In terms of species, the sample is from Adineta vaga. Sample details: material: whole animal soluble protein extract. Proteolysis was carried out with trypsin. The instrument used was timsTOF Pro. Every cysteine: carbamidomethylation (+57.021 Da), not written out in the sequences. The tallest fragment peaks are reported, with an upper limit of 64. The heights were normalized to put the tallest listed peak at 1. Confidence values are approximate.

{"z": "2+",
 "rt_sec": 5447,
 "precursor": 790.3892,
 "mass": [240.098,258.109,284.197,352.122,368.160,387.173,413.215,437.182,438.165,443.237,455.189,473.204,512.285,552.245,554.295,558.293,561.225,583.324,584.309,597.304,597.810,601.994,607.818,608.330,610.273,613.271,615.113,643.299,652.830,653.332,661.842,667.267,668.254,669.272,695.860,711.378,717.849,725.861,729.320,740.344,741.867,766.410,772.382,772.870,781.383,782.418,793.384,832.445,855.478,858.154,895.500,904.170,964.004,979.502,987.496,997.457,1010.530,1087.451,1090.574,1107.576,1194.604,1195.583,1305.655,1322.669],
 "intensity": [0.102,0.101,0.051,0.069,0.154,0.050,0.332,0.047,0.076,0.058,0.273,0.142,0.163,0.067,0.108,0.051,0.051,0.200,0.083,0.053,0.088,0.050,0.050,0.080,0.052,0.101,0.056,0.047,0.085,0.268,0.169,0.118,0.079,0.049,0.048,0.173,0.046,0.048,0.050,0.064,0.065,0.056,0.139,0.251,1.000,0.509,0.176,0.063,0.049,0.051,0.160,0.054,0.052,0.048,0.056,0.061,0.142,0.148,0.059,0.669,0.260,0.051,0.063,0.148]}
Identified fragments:
m/z 413.215: y3
m/z 512.285: y4
m/z 583.324: y5
m/z 711.378: y6
m/z 782.418: y7
m/z 895.500: y8
m/z 1010.530: y9
m/z 1107.576: y10
m/z 554.295: y10++
m/z 1194.604: y11
m/z 597.810: y11++
m/z 1322.669: y12
m/z 661.842: y12++
m/z 725.861: y13++
m/z 258.109: b2
m/z 473.204: b4
m/z 997.457: b9
m/z 1305.655: y12-NH3
m/z 652.830: y12-H2O++
m/z 653.332: y12-NH3++
m/z 240.098: b2-H2O
m/z 368.160: b3-H2O
m/z 455.189: b4-H2O
m/z 552.245: b5-H2O
m/z 667.267: b6-H2O
m/z 668.254: b6-NH3
m/z 781.383: parent-H2O++
Sequences that fit:
1. EQQSPDIAQAVHEK: very high
Precursor mass error: +0.0 ppm | Bonds covered: 11 of 13 | Observed mass: 1578.764 Da | Cleavage: one end was not made by the enzyme | Residues whose order the peaks leave open: H12-K14